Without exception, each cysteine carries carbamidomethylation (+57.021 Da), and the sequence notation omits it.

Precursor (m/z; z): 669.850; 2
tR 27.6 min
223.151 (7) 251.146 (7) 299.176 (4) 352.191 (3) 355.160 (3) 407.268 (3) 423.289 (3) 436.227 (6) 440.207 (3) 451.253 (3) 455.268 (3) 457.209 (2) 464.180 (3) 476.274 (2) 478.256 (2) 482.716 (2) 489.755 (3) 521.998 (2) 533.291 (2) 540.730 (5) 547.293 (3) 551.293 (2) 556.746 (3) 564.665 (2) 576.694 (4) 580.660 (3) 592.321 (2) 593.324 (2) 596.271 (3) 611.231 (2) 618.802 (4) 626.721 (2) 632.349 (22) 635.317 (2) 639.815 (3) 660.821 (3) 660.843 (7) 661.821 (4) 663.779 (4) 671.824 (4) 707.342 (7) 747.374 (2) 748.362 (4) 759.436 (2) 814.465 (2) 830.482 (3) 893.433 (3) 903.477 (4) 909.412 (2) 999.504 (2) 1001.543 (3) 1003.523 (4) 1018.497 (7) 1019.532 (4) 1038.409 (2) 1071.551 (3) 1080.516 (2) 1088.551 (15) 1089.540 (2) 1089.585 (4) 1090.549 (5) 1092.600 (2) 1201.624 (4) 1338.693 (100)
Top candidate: HLANGVDGVMLGR
Estimated confidence: very high, 99%
Molecular formula: C56H95N19O17S
Monoisotopic mass: 1337.6874 Da
Explained intensity: 58%
Taxon: Caulobacter vibrioides
Order not fixed by the main ion series: A3-N4, G5-V6, G8-V9, M10-R13
Fragment matches: 223.151 a(2); 251.146 b(2); 436.227 b(4); 476.274 y(4); 592.321 b(6); 632.349 y(6); 660.843 prec-H2O++; 707.342 b(7); 747.374 y(7); 903.477 y(9); 999.504 y(10)-H2O; 1088.551 y(11); 1089.540 b(11)-H2O; 1090.549 b(11)-NH3; 1201.624 y(12); 1338.693 prec

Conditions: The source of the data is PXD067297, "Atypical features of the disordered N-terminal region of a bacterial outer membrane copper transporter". Material from Caulobacter vibrioides NA1000 was analysed. Sample details: strain: NA1000; medium: PYE. enzyme=trypsin. The experiment used timsTOF Pro as its mass spectrometer.